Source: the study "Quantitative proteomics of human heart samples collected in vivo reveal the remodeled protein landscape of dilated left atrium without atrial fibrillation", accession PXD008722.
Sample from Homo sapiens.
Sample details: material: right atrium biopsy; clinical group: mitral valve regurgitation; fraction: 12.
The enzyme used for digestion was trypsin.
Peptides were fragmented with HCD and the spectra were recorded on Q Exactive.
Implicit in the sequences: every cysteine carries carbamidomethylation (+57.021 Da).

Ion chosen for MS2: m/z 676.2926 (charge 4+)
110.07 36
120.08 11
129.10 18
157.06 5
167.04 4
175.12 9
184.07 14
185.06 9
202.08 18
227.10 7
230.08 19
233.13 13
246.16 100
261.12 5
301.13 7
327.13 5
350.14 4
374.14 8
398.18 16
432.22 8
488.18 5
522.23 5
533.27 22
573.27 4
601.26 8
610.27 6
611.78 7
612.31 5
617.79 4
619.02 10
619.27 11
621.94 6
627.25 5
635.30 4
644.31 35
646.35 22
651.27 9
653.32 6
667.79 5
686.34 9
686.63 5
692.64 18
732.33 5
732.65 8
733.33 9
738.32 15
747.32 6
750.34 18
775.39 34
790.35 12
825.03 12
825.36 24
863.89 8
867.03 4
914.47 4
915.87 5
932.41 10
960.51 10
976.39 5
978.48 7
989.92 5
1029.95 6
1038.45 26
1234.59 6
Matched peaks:
175.12: y1+
246.16: y2+
432.22: y4+
533.27: y5+
646.35: y6+
775.39: y7+
960.51: y9+
1234.59: y11+
617.79: y11++
653.32: y12++
733.33: y13++
790.35: y14++
863.89: y15++
932.41: y16++
621.94: y16+++
989.92: y17++
1038.45: y18++
692.64: y18+++
738.32: y19+++
825.03: y21+++
619.02: y21++++
230.08: b2+
327.13: b3+
627.25: b5+
976.39: b8+
644.31: y12-H2O++
1029.95: y18-NH3++
202.08: a2+
233.13: int PY-CO
261.12: int PY
301.13: int YH
350.14: int HPD
398.18: int PYH
747.32: int PYHPDH
110.07: H immonium
120.08: F immonium
619.27: y21++++ isotope
825.36: y21+++ isotope
Hits:
  NDPYHPDHFNCANCGKELTADAR | very strong
PTMs: only the fixed ones; Elemental formula: C112H164N36O39S2; Error: +0.6 ppm; Explained intensity: 75%; Bond coverage: 18 of 22; From protein: LIM and senescent cell antigen-like-containing domain protein 1 (LIMS1, P48059); Position in protein: 151-173; Protein's organism: Homo sapiens; Order not fixed by the main ion series: N1-D2, N13-C14, G15-K16, A20-D21